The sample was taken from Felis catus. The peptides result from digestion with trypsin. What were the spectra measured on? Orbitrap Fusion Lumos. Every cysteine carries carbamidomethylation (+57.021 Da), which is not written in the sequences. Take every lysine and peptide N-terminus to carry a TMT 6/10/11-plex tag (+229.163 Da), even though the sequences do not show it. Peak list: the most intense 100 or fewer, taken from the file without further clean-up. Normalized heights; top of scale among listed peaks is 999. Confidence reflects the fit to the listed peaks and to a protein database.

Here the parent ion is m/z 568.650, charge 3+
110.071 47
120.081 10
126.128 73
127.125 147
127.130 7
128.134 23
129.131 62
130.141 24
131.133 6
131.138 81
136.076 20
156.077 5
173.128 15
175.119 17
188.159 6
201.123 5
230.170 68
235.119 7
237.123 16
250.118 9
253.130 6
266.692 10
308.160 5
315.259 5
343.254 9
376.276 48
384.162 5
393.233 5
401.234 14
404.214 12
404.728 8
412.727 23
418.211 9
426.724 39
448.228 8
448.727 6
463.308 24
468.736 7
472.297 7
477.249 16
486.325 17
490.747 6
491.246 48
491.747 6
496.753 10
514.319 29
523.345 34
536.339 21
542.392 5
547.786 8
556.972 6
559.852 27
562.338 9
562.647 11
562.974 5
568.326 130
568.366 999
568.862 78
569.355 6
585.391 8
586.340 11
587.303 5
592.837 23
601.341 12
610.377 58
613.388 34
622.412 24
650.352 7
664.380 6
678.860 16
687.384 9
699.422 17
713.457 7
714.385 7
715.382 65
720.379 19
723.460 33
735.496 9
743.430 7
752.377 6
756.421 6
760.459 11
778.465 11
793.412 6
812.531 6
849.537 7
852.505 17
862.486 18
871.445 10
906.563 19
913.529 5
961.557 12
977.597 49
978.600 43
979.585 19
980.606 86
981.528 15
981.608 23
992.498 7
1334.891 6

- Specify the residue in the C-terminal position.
  K = lysine.

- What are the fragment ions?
  110.071 imm H, 120.081 imm F, 126.128 tag reporter, 127.125 tag reporter, 127.130 tag reporter, 128.134 tag reporter, 129.131 tag reporter, 130.141 tag reporter, 131.133 tag reporter, 131.138 tag reporter, 230.170 intact tag, 315.259 a1, 343.254 b1, 376.276 y1, 418.211 b5-17(2+), 426.724 b5(2+), 463.308 y2, 472.297 b2, 491.246 b6(2+), 491.747 b6(2+) 13C, 547.786 b7(2+), 562.647 precursor-18(3+), 562.974 precursor-17(3+), 601.341 b3, 610.377 y3, 687.384 a4, 715.382 b4, 723.460 y4, 852.505 y5

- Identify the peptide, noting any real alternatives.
  LEENHELFSK
Confidence: 0.99
Alternative assignments: none close

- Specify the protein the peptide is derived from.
  Class II aldolase/adducin N-terminal domain-containing protein (ADD3, A0ABI7W459), residues 608 to 617.

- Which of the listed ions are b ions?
  b1, b2, b3, b4, b5, b6 and b7.

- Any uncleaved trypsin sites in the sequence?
  No missed sites.